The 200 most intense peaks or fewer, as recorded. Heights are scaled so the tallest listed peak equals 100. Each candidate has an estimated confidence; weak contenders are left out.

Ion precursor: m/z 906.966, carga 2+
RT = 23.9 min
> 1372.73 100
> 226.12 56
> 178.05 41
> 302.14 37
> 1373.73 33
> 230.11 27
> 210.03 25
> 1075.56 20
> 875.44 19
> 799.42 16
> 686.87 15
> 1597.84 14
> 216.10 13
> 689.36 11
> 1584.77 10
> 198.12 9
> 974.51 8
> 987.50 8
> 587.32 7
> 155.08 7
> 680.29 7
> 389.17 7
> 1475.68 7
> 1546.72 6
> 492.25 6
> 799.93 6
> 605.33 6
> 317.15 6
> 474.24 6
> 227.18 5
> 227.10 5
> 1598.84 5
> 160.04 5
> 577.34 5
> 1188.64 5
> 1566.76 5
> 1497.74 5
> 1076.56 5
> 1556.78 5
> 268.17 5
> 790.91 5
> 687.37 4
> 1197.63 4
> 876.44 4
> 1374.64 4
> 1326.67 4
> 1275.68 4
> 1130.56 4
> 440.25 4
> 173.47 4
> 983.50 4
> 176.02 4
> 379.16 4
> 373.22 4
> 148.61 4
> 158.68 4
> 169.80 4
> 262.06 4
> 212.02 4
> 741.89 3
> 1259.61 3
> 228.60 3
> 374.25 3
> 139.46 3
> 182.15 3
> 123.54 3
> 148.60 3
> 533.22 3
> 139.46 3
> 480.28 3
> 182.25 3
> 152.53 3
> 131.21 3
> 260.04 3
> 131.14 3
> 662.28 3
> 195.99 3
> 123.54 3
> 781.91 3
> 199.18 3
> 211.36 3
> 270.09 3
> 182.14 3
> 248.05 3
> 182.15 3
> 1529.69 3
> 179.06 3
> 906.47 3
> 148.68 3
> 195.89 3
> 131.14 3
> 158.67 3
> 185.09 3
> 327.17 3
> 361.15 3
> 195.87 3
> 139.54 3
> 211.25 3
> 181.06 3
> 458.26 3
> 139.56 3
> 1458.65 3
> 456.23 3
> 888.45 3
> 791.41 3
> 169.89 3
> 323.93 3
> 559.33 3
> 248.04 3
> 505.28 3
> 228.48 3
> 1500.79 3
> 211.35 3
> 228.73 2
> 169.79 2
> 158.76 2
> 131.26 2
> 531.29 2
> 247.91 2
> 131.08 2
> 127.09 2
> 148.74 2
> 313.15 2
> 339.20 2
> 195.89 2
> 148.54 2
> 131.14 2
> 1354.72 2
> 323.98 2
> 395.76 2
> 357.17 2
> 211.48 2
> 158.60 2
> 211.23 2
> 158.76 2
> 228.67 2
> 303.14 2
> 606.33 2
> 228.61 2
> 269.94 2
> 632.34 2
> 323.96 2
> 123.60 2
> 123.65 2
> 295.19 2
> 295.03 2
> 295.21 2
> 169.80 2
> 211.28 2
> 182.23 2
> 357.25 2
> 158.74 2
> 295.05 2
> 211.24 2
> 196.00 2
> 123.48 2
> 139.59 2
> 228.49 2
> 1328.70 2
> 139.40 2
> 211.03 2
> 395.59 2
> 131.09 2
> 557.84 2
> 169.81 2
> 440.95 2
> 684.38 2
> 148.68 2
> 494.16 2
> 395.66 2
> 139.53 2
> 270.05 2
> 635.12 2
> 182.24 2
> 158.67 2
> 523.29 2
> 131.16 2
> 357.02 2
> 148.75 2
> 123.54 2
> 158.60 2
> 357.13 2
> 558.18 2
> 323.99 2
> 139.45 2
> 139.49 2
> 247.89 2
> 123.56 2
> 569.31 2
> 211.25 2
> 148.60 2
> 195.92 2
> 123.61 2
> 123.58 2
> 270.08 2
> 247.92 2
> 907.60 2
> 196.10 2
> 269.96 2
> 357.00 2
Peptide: SQPQPSITVWGTGTPTR (prob. 0.99)
Explained intensity: 32% | Protein match: GDP-L-fucose synthase (wcaG, Q1PYG4) | Measured neutral mass: 1811.917 Da
Interpreted peaks: b2 216.10 | b3 313.15 | int GTGT 317.15 | y3 373.22 | int PQPSI 523.29 | y5 531.29 | y6 632.34 | int PSITVW 684.38 | y13^2+ 686.87 | y13^2+ isotope 687.37 | y7 689.36 | y14-H2O^2+ 741.89 | y15-NH3^2+ 790.91 | y15-NH3^2+ isotope 791.41 | y15^2+ 799.42 | y15^2+ isotope 799.93 | y8 875.44 | y8 isotope 876.44 | y9 974.51 | y10 1075.56 | y10 isotope 1076.56 | y11 1188.64 | y12 1275.68 | y13-H2O 1354.72 | y13 1372.73 | y13 isotope 1373.73 | y14 1500.79 | y15 1597.84 | y15 isotope 1598.84

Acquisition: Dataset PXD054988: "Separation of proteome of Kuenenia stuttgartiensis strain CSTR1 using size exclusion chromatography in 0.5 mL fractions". Sample source (organism): Candidatus Kuenenia stuttgartensis. Recorded for this sample: run type: fraction series; strain: CSTR1; material: cell extract; extract: size exclusion fraction F17 (0.5 mL); fraction: F17. Cleavage enzyme: trypsin. MS instrument: Orbitrap Fusion | fragmentation: HCD.